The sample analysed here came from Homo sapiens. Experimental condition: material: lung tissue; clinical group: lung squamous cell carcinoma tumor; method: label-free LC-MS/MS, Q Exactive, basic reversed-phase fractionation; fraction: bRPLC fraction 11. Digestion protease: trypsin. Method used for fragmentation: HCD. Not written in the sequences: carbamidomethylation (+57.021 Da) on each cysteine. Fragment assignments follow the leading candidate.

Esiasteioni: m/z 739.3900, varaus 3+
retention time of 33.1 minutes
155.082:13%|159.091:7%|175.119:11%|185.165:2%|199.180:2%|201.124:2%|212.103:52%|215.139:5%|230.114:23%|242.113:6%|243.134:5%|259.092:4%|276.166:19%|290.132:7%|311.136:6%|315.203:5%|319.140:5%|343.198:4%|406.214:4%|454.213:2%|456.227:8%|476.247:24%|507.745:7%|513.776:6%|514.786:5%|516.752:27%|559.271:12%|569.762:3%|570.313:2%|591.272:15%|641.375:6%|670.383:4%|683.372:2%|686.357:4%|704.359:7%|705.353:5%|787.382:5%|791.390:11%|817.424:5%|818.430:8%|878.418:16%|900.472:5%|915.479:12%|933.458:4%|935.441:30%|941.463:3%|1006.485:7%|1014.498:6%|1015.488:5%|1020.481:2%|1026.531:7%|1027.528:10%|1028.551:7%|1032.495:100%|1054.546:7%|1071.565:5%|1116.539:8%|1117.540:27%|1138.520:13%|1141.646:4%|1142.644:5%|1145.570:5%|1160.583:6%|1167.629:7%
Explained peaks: 175.119 y1 +R, 276.166 y2 +T, 476.247 y4 +AE, 591.272 y5 +D, 704.359 y6 +I, 791.390 y7 +S, 878.418 y8 +S, 935.441 y9 +G, 1032.495 y10 +P, 516.752 y10 2+, 1145.570 y11 +L, 230.114 b4 2+, 1071.565 b9, 507.745 y10-H2O 2+, 683.372 b6-NH3, 406.214 b7-H2O 2+, 941.463 b8-NH3, 1054.546 b9-NH3, 1167.629 b10-NH3, 155.082 internal PG, 201.124 internal SI, 215.139 internal IE-CO, 242.113 internal PGS, 243.134 internal IE, 259.092 internal EE
First choice: [+43.0058]-KTEGKIEELLPGSSIDAETR
ID confidence: 0.90
Elemental formula: C93H158N26O36
Monoisotopic mass: 2215.1332 Da
Precursor mass error: +6.7 ppm
Cleavages seen: 11 of 19
Protein: Serpin B9 (SERPINB9, P50453)
Location: 139-158
Species: Homo sapiens
Observed mass: 2215.148 Da
Order taken from the database: K1-G4, K5-L9, A17-E18